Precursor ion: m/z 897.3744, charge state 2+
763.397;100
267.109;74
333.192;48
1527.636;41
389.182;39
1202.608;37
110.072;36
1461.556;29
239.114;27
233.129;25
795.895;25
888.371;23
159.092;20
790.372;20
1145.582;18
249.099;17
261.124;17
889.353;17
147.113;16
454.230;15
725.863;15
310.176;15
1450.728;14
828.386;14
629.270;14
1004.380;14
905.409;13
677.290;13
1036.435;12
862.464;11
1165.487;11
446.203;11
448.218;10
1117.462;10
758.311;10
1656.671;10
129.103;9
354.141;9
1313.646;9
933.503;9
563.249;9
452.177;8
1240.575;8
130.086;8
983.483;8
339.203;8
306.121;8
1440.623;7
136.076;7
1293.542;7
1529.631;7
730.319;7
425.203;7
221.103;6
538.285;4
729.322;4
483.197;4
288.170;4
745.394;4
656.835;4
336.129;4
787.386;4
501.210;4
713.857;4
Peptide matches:
1. HESFQEMDLNDDWK - very high, 99%
PTMs: none
Theoretical neutral mass: 1792.7363 Da
Mass error: -1.1 ppm
Bond coverage: 13 of 13
Source protein: Peptidyl-prolyl cis-trans isomerase FKBP14 (FKBP14, Q9NWM8)
Precursor neutral mass: 1792.734 Da
Order not fixed by the main ion series: none
Interpreted peaks: 110.072 is Imm-H, 129.103 is y1-H2O, 130.086 is y1-NH3, 147.113 is y1, 159.092 is Imm-W, 239.114 is a2, 249.099 is b2-H2O, 267.109 is b2, 333.192 is y2, 336.129 is b3-H2O, 354.141 is b3, 448.218 is y3, 483.197 is b4-H2O, 501.210 is b4, 563.249 is y4, 629.270 is b5, 677.290 is y5, 730.319 is a6, 758.311 is b6, 790.372 is y6, 888.371 is precursor-H2O++, 889.353 is b7, 905.409 is y7, 1004.380 is b8, 1036.435 is y8, 1117.462 is b9, 1165.487 is y9, 1293.542 is y10, 1440.623 is y11, 1461.556 is b12, 1527.636 is y12, 1656.671 is y13

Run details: Sample origin: Homo sapiens. The technique used to fragment the peptides was HCD.